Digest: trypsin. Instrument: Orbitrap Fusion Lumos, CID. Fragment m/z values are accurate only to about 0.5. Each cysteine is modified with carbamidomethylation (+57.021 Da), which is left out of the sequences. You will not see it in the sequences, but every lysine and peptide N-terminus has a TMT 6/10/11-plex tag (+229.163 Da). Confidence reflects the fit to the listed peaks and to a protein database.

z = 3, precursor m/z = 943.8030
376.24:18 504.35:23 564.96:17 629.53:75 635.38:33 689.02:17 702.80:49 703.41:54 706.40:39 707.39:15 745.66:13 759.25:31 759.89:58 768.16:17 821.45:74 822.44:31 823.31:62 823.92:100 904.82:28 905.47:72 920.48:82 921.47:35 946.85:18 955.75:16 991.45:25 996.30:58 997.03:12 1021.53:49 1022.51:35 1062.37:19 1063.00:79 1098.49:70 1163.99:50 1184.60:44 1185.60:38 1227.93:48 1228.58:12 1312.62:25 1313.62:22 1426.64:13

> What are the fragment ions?
376.24 -> y1 +K | 504.35 -> y2 +Q | 635.38 -> y3 +M | 706.40 -> y4 +A | 821.45 -> y5 +D | 920.48 -> y6 +V | 1021.53 -> y7 +T | 1184.60 -> y8 +Y | 1312.62 -> y9 +Q | 991.45 -> b7 | 564.96 -> b8^2 +H | 629.53 -> b9^2 +E | 702.80 -> b10^2 +F | 759.25 -> b11^2 +L | 823.31 -> b12^2 +Q | 904.82 -> b13^2 +Y | 1062.37 -> b16^2 +TVD | 1098.49 -> b17^2 +A | 1163.99 -> b18^2 +M | 1227.93 -> b19^2 +Q | 955.75 -> y14^2 or b14^2 | 707.39 -> y4 M+1 | 822.44 -> y5 M+1 | 921.47 -> y6 M+1 | 1022.51 -> y7 M+1 | 1185.60 -> y8 M+1 | 1313.62 -> y9 M+1

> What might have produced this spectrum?
#1 FGNQEDAHEFLQYTVDAMQK, confident

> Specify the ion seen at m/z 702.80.
Ion b10^2 is the peak at m/z 702.80: the first 10 residues (FGNQEDAHEF), charge 2+.

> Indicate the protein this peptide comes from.
Ubiquitin carboxyl-terminal hydrolase 42 (USP42, Q9H9J4), residues 192 to 211.

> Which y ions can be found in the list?
y1, y2, y3, y4, y5, y6, y7, y8 and y9.

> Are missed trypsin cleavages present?
Missed cleavages: none.